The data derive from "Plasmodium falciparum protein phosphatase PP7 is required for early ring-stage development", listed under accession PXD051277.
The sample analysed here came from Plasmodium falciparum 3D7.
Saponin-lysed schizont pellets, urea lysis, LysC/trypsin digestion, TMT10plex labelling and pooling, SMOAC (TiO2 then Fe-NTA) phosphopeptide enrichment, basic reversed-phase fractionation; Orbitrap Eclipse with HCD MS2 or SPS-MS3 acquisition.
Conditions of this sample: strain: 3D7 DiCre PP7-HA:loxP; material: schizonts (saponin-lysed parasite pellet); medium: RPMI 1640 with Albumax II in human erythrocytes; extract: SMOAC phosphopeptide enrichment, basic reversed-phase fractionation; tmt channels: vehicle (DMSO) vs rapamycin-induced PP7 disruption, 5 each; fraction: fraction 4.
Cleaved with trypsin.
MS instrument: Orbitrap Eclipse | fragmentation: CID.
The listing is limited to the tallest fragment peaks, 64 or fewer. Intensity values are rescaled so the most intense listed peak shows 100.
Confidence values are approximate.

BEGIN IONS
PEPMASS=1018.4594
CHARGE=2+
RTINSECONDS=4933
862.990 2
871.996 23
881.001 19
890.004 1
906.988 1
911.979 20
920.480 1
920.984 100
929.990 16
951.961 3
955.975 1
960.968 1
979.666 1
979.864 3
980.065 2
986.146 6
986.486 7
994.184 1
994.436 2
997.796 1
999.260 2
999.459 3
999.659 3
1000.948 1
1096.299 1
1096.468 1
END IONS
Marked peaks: -
Candidate: [TMT6plex]-TLSRS[Phospho]LS[Phospho]NNS[Phospho]MK[TMT6plex] (10%); or [TMT6plex]-TLS[Phospho]RSLS[Phospho]NNS[Phospho]MK[TMT6plex] (10%); or [TMT6plex]-TLS[Phospho]RS[Phospho]LSNNS[Phospho]MK[TMT6plex] (10%); or [TMT6plex]-T[Phospho]LSRS[Phospho]LSNNS[Phospho]MK[TMT6plex] (5%)
The doubt is over which residue is modified.